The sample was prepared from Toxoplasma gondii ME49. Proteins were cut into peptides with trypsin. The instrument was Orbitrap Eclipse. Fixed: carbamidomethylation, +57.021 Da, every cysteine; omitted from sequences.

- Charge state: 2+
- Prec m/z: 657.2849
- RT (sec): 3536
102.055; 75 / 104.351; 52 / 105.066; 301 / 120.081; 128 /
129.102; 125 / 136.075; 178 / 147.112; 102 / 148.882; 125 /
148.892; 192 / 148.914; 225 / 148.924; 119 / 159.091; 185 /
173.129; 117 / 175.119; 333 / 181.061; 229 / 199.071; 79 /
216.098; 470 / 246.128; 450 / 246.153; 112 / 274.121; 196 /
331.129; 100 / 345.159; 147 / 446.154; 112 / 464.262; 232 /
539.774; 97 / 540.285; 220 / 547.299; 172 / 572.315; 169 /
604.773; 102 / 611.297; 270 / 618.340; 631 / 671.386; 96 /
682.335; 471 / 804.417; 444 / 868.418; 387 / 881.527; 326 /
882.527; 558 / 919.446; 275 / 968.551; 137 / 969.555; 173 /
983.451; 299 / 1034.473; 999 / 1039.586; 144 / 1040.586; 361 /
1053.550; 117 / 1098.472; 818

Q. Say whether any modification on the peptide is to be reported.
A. Yes, report oxidation on M7.

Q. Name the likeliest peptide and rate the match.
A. SQDDWAM(+15.99)FAAR 0.99

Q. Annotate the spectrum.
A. 120.081 is imm F | 159.091 is imm W | 175.119 is y(1) | 199.071 is b(2)-17 | 216.098 is b(2) | 246.153 is y(2) | 331.129 is b(3) | 446.154 is b(4) | 464.262 is y(4) | 547.299 is y(5)-64 | 604.773 is y(10)-18(2+) | 611.297 is y(5) | 618.340 is y(6)-64 | 682.335 is y(6) | 804.417 is y(7)-64 | 868.418 is y(7) | 919.446 is y(8)-64 | 983.451 is y(8) | 1034.473 is y(9)-64 | 1098.472 is y(9)

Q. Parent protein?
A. Translocation protein SEC62 (TGME49_293570, S8GVG0), residues 230 to 240.

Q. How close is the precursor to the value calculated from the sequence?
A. Error +3.5 ppm vs. calculated m/z 657.2826.